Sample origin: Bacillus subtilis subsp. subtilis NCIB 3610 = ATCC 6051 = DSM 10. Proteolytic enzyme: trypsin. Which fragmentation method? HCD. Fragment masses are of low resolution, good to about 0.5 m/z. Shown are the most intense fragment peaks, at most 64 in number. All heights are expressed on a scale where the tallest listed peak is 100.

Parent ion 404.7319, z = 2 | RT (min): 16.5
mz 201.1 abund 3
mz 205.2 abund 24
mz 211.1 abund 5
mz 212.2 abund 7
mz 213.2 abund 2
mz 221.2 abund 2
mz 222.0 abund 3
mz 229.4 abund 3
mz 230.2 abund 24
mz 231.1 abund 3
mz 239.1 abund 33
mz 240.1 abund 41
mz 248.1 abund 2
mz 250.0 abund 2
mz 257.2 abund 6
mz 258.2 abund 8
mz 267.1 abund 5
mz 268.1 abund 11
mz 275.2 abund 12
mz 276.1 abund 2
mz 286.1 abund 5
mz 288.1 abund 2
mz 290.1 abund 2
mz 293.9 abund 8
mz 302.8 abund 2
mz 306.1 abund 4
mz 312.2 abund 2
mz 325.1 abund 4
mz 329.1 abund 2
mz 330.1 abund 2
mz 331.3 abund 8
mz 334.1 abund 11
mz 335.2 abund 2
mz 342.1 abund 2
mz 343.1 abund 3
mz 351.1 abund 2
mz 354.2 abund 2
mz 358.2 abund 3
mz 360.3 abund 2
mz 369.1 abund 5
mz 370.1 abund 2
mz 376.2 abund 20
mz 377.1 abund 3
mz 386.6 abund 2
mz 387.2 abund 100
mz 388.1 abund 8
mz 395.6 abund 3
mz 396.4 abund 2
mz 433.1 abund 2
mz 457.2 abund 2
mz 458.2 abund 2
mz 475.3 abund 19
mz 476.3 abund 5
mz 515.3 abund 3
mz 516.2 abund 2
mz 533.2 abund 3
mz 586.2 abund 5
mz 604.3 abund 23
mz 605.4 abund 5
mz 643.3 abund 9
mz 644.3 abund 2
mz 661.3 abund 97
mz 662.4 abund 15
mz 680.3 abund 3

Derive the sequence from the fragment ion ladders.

The precursor, m/z 404.7319 with charge state 2+, has neutral mass 807.449 Da.

y ladder, starting at 19.018 for water plus a proton, read from the C-terminus:
y2 275.2: +256.2 = possibly K/Q + K/Q
y3 376.2: +101.0 = T
y4 475.3: +99.1 = V
y5 604.3: +129.0 = E
y6 661.3: +57.0 = G
From: last y ion; to: whole peptide (MH+); difference: 147.2 = F

b series read N-terminus first; origin at a proton (1.007):
b2 205.2: +204.2 = a gap, perhaps F + G, or G + M(+15.99)
b3 334.1: +128.9 = E
b4 433.1: +99.0 = V
b6 662.4: +229.3 = a gap, perhaps D + N, or K/Q + T
MH+ less water exceeds the last b ion by 128.0, corresponding to K/Q

b 662.4 plus y 275.2 differs from the neutral mass plus two protons by 128.1 = K/Q

The peptide that matches is FGEVTKK, with a calculated mass of 807.449 Da. The ladders do not distinguish K from Q.

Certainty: confident
Peak annotations:
| m/z | ion |
|---|---|
| 275.2 | y2 |
| 376.2 | y3 |
| 475.3 | y4 |
| 604.3 | y5 |
| 661.3 | y6 |
| 205.2 | b2 |
| 334.1 | b3 |
| 433.1 | b4 |
| 662.4 | b6 |
| 257.2 | y2-H2O |
| 258.2 | y2-NH3 |
| 358.2 | y3-H2O |
| 293.9 | y5-H2O 2+ |
| 643.3 | y6-H2O |
| 306.1 | a3 |
| 377.1 | y3 isotope |
| 476.3 | y4 isotope |
| 605.4 | y5 isotope |